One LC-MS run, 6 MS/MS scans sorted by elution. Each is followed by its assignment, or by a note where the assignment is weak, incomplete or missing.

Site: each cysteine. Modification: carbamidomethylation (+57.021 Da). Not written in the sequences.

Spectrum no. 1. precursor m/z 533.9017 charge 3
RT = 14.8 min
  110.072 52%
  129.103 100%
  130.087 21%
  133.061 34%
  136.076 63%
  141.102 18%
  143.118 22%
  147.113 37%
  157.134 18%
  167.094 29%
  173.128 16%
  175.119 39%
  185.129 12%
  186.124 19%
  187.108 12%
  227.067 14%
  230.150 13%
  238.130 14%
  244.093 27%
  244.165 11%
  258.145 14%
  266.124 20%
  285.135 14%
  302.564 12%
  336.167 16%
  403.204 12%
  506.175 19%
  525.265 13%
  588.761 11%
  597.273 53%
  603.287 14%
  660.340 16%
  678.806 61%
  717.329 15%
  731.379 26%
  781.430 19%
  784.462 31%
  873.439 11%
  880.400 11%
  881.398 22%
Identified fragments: 175.119 -> y1, 403.204 -> y4, 597.273 -> y11++, 678.806 -> y12++, 244.093 -> b2, 588.761 -> y11-NH3++, 227.067 -> b2-NH3, 136.076 -> imm. Y
Match: DQYGGNRDQYGGNR (0.85); else none of these (0.15)
Precursor mass error: +0.7 ppm
Intensity explained: 29%
Cleavages seen: 4 of 13
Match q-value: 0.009
Source protein: Multiple inositol polyphosphate phosphatase 1 (GEV33_012415, A0A8J6H952)
Organism: Tenebrio molitor

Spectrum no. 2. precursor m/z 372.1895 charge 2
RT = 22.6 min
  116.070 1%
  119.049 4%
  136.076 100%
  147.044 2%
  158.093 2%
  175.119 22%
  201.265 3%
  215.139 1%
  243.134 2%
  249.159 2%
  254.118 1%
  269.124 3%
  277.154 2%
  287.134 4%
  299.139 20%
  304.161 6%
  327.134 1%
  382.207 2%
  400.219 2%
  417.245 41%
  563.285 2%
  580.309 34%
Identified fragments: none made
Match: not identified

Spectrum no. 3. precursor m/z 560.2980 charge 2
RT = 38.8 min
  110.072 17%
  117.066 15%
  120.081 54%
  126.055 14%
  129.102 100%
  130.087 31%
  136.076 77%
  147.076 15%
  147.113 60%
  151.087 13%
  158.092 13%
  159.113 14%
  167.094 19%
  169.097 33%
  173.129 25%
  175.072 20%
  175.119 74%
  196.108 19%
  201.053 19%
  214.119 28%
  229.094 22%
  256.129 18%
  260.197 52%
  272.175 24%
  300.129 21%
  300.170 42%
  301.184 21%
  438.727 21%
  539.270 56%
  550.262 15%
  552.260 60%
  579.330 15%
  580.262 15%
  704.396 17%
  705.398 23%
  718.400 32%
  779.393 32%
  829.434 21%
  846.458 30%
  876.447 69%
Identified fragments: 147.113 -> y1, 260.197 -> y2, 718.400 -> y6, 846.458 -> y7, 175.072 -> b2, 129.102 -> y1-H2O, 130.087 -> y1-NH3, 829.434 -> y7-NH3, 256.129 -> b3-H2O, 147.076 -> a2
Match: SSVQDETIIK (0.95)
Precursor mass error: -0.4 ppm
Intensity explained: 30%
Cleavages seen: 5 of 9
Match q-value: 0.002
Source protein: GDP-Man:Man(3)GlcNAc(2)-PP-Dol alpha-1,2-mannosyltransferase (GEV33_013548, A0A8J6L7W3)
Organism: Tenebrio molitor

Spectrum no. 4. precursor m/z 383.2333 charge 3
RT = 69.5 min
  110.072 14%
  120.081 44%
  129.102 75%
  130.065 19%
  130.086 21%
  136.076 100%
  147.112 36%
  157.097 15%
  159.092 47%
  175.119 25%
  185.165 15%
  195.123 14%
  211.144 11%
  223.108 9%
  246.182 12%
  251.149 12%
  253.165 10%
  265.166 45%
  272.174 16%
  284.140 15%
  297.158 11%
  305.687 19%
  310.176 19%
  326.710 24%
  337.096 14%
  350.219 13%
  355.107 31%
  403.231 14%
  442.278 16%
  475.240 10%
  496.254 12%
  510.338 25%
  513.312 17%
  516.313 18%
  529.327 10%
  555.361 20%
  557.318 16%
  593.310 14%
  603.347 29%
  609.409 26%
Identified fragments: 147.112 -> y1, 246.182 -> y2, 403.231 -> y6++, 603.347 -> b5, 129.102 -> y1-H2O, 130.086 -> y1-NH3, 136.076 -> imm. Y, 159.092 -> imm. W
Match: KTLPYWIVK (0.55); else none of these (0.45)

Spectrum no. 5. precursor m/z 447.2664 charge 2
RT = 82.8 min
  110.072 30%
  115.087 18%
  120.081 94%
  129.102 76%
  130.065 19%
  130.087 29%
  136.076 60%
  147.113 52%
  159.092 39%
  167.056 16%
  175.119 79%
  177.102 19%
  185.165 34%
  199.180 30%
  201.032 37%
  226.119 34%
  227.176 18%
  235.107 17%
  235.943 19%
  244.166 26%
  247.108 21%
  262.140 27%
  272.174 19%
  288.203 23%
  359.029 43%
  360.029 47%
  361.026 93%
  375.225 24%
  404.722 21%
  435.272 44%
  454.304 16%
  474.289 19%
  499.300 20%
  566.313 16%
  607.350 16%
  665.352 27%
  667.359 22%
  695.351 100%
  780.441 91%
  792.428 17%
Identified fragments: 175.119 -> y1, 272.174 -> y2, 566.313 -> y4, 667.359 -> y5, 780.441 -> y6, 227.176 -> b2, 199.180 -> a2, 120.081 -> imm. F
Match: LLTFFPR (0.85); else none of these (0.15)
Precursor mass error: +1.3 ppm
Intensity explained: 25%
Cleavages seen: 5 of 6
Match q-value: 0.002
Source protein: Reverse transcriptase domain-containing protein (GEV33_008524, A0A8J6LHZ7)
Organism: Tenebrio molitor

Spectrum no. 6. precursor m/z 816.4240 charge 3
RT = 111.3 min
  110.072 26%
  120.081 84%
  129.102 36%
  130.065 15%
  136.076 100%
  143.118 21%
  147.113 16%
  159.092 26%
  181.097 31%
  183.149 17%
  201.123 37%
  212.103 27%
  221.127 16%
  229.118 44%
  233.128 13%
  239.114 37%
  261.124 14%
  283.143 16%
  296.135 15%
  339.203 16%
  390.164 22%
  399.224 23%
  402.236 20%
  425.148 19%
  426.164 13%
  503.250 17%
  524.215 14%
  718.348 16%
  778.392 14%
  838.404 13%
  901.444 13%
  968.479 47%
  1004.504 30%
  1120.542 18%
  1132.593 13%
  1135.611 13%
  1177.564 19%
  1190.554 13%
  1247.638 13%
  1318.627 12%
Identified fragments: 147.113 -> y1, 1004.504 -> y9, 1132.593 -> y10, 1247.638 -> y11, 968.479 -> y16++, 229.118 -> b2, 399.224 -> b4, 129.102 -> y1-H2O, 261.124 -> y2-NH3, 201.123 -> a2, 390.164 -> int(PYE), 503.250 -> int(IPYE), 136.076 -> imm. Y, 159.092 -> imm. W
Match: VELGIPYELWDKPSVEVTNMK (0.90)
Precursor mass error: +1.9 ppm
Intensity explained: 45%
Cleavages seen: 7 of 20
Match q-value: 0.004
Source protein: Rap-GAP domain-containing protein (GEV33_002713, A0A8J6HTR9)
Organism: Tenebrio molitor

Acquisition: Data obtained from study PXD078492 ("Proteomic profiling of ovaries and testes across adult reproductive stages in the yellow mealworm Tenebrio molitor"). Source organism: Tenebrio molitor. Gonad proteins digested to peptides; EASY-nLC 1200 with C18 trap and 15 cm analytical column, 120-min gradient, Q Exactive HF, data-dependent acquisition. Sample conditions: material: ovary; time: 1 days post-eclosion. The digestion used trypsin. Acquired on Q Exactive HF with HCD.